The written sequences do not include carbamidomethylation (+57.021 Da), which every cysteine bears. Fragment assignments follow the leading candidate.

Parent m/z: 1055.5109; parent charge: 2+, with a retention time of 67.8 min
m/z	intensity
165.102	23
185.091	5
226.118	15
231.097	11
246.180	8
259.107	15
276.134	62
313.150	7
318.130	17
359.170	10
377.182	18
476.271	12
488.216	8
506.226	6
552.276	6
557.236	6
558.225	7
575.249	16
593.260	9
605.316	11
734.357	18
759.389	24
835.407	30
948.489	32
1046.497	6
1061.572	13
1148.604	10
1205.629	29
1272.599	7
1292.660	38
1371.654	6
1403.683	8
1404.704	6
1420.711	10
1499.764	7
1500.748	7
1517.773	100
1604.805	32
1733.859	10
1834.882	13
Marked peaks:
1517.773 → y14+
276.134 → b2+
1292.660 → y12+
1604.805 → y15+
948.489 → y8+
835.407 → y7+
1205.629 → y11+
759.389 → y14++
734.357 → y6+
377.182 → b3+
318.130 → TES internal
575.249 → b5-H2O+
226.118 → PQ internal
259.107 → b2-NH3+
1061.572 → y9+
1834.882 → y17+
476.271 → y4+
605.316 → y5+
231.097 → TE internal
1148.604 → y10+
1420.711 → y13+
359.170 → b3-H2O+
1733.859 → y16+
593.260 → b5+
488.216 → b4-H2O+
246.180 → y2+
1403.683 → y13-NH3+
1500.748 → y14-NH3+
313.150 → SPQ internal
1499.764 → y14-H2O+
1046.497 → p-H2O++
506.226 → b4+
185.091 → SP internal
Best hit: FQTESPQSGSILTEETEVK
Reliability: firm
Other contenders: n/a
Modified residues: none
Calculated monoisotopic mass: 2109.0114 Da
Error: -1.9 ppm
Share of listed intensity explained: 91%
Cleavages seen: 15 of 18
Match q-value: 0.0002
Protein: Pre-B-cell leukemia transcription factor-interacting protein 1 (PBXIP1, Q96AQ6)
Neutral mass: 2109.007 Da
Order not shown by the fragments: F1-Q2, T16-E17, V18-K19

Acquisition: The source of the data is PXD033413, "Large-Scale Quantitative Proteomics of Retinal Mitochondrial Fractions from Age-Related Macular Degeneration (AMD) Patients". The biological source of the sample is Homo sapiens. Conditions of this sample: material: retinal pigment epithelium, organelle-enriched fraction; clinical group: early AMD (Minnesota Grading System stage 2). For digestion, trypsin was used. Analysis was carried out on Orbitrap Fusion Lumos.